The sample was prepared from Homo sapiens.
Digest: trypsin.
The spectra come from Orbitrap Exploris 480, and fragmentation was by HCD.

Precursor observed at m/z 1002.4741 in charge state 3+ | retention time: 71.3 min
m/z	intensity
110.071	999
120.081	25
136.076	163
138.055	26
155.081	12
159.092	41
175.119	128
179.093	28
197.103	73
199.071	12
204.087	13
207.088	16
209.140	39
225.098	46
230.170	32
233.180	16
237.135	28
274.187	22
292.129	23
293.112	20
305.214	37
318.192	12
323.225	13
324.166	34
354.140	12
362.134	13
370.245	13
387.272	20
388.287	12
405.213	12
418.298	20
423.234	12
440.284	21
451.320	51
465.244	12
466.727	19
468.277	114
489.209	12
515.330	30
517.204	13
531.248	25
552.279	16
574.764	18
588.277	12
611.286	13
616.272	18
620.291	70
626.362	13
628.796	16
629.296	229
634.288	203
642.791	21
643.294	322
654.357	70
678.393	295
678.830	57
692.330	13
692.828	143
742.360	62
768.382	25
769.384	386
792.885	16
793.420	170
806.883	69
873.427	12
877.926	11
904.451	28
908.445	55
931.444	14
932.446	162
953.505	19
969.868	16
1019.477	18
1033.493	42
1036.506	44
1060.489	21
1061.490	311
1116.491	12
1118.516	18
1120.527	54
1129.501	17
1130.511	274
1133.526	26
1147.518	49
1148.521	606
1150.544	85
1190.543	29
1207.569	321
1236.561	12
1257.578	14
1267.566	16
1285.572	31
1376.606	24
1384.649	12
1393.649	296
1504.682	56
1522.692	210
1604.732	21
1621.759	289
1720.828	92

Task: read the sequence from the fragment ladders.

The precursor m/z of 1002.4741 at charge 3+ translates to a neutral mass of 3004.400 Da.

Take water plus a proton (19.018) as the start and read the y series from the C-terminus:
y1 175.119: +156.101 = R
y2 274.187: +99.068 = V
y3 387.272: +113.085 = L/I
y4 515.330: +128.058 = Q
y5 678.393: +163.063 = Y
y6 793.420: +115.027 = D
y7 908.445: +115.025 = D
y8 1036.506: +128.061 = Q
y9 1150.544: +114.038 = N
y10 1207.569: +57.025 = G
y11 1393.649: +186.080 = W
y12 1522.692: +129.043 = E
y13 1621.759: +99.067 = V
y14 1720.828: +99.069 = V
MH+ - last y ion: 1284.58 = a stretch that the mass alone does not identify

Take a proton (1.007) as the start and read the b series from the N-terminus:
b1 468.277: +467.270 = Y with the terminal +304.21
b2 654.357: +186.080 = W
b3 769.384: +115.027 = D
b4 932.446: +163.062 = Y
b5 1061.490: +129.044 = E
b6 1148.521: +87.031 = S
b7 1285.572: +137.051 = H
b8 1384.649: +99.077 = V

The assignment is [+304.2071]-YWDYESHVVEWGNQDDYQLVR, and calculation gives its mass as 3004.395 Da. The ladders do not distinguish L from I.

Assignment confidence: 99%
Fragment annotation: 175.119 y1, 274.187 y2, 387.272 y3, 515.330 y4, 678.393 y5, 793.420 y6, 908.445 y7, 1036.506 y8, 1150.544 y9, 1207.569 y10, 1393.649 y11, 1522.692 y12, 1621.759 y13, 1720.828 y14, 468.277 b1, 654.357 b2, 769.384 b3, 932.446 b4, 1061.490 b5, 1148.521 b6, 1285.572 b7, 643.294 b7++, 1384.649 b8, 692.828 b8++, 742.360 b9++, 806.883 b10++, 370.245 y3-NH3, 1019.477 y8-NH3, 1133.526 y9-NH3, 1190.543 y10-NH3, 1504.682 y12-H2O, 1604.732 y13-NH3, 1130.511 b6-H2O, 1267.566 b7-H2O, 634.288 b7-H2O++, 440.284 a1, 626.362 a2, 904.451 a4, 1033.493 a5, 1120.527 a6, 1257.578 a7, 197.103 int. SH-CO, 207.088 int. SH-H2O, 209.140 int. HV-CO, 225.098 int. SH, 237.135 int. HV, 292.129 int. YQ, 293.112 int. YE, 324.166 int. SHV, 354.140 int. ESH, 405.213 int. YQL, 423.234 int. SHVV, 465.244 int. HVVE, 517.204 int. YESH, 110.071 imm. H, 136.076 imm. Y, 159.092 imm. W, 305.214 tag ion